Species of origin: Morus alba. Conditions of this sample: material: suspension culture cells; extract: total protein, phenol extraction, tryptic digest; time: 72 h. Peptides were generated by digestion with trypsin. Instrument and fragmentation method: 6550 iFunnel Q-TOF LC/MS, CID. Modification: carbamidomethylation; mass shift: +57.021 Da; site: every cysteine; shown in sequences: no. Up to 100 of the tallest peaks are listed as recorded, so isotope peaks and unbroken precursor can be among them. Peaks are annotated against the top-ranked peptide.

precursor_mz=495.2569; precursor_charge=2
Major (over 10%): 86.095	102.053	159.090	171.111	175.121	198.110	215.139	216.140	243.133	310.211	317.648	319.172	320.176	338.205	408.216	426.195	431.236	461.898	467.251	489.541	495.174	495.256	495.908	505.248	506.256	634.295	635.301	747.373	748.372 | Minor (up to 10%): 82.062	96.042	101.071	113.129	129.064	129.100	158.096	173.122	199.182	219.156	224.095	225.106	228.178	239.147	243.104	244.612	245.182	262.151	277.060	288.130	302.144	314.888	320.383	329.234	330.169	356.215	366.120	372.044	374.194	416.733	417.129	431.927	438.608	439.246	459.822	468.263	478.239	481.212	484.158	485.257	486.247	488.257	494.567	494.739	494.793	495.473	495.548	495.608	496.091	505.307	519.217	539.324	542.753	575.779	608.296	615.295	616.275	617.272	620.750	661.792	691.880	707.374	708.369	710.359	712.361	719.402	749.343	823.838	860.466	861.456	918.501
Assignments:
175.12: y1 +R
262.15: y2 +S
319.17: y3 +G
505.25: y4 +W
634.30: y5 +E
317.65: y5++
747.37: y6 +L
374.19: y6++
860.47: y7 +L
243.13: b2 +EL
356.22: b3 +L
485.26: b4 +E
302.14: y3-NH3
244.61: y4-NH3++
616.28: y5-H2O
338.21: b3-H2O
467.25: b4-H2O
710.36: b6-H2O
215.14: a2
486.25: precursor-H2O++
495.26: precursor++
86.10: Imm-L/I
159.09: Imm-W
216.14: a2 iso1
320.18: y3 iso1
506.26: y4 iso1
635.30: y5 iso1
748.37: y6 iso1
Candidate peptides: {"ELLEWGSR": "99%"}
PTMs: none
Theoretical neutral mass: 988.4978 Da
Measured neutral mass: 988.499 Da